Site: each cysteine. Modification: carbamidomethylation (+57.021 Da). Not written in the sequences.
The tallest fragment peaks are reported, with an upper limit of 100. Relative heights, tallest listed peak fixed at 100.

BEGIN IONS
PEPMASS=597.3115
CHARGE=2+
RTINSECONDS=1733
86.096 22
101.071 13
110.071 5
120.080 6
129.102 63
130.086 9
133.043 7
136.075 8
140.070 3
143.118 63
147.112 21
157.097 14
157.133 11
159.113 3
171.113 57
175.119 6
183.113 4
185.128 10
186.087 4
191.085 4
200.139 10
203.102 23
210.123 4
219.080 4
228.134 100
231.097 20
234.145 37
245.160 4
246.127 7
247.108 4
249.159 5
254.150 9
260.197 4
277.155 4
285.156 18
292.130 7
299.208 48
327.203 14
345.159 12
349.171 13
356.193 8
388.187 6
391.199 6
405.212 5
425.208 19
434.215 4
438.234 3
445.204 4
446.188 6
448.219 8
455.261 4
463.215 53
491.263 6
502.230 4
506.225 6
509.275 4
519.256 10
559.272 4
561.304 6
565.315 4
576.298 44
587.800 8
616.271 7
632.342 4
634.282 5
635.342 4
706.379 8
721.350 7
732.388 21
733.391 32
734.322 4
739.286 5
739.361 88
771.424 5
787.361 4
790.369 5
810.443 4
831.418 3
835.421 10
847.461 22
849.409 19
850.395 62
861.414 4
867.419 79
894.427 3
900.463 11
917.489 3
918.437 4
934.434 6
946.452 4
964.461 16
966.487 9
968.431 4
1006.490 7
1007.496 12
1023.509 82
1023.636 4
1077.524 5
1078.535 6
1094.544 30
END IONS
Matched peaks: 228.134 -> b3 | 739.361 -> y6 | 1023.509 -> y9 | 867.419 -> y7 | 129.102 -> y1-H2O | 143.118 -> a2 | 850.395 -> y7-NH3 | 171.113 -> b2 | 463.215 -> y4 | 299.208 -> a4 | 576.298 -> y5 | 234.145 -> y2 | 1094.544 -> y10 | 86.096 -> imm. L/I | 147.112 -> y1 | 425.208 -> y7-H2O^2+ | 849.409 -> y7-H2O | 285.156 -> GVQ internal | 327.203 -> b4 | 157.097 -> GV internal | 349.171 -> y3 | 101.071 -> imm. Q | 200.139 -> a3 | 519.256 -> QYIN internal | 966.487 -> y8 | 130.086 -> y1-NH3 | 448.219 -> GVQY internal | 136.075 -> imm. Y | 356.193 -> AGVQ internal | 1006.490 -> y9-NH3 | 292.130 -> QY internal | 721.350 -> y6-H2O | 446.188 -> y4-NH3 | 391.199 -> VQY internal | 506.225 -> YIND internal | 405.212 -> QYI internal | 249.159 -> YI-CO internal | 1077.524 -> y10-NH3 | 559.272 -> y5-NH3 | 445.204 -> y4-H2O | 277.155 -> YI internal | 210.123 -> b3-H2O | 455.261 -> b5 | 434.215 -> y7^2+ | 438.234 -> b5-NH3
Assignment: VAGVQYINDSK
Posterior probability: 99%
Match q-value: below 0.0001
Protein: UDP-N-acetylmuramoylalanine--D-glutamate ligase (murD, A0A1P8JI15)
Position in protein: 315-325
Species: Prevotella intermedia
Likely co-fragmented peptide: TEEEAM[+15.9949]DIIK [z=2] - 231.097 -> b2 | 260.197 -> y2 | 635.342 -> y5 | 706.379 -> y6 | 835.421 -> y7 | 964.461 -> y8

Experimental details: Species: Prevotella intermedia ATCC 25611 = DSM 20706. Sample conditions: strain: ATCC 25611. Digestion: trypsin. The experiment used Orbitrap Fusion Lumos as its mass spectrometer.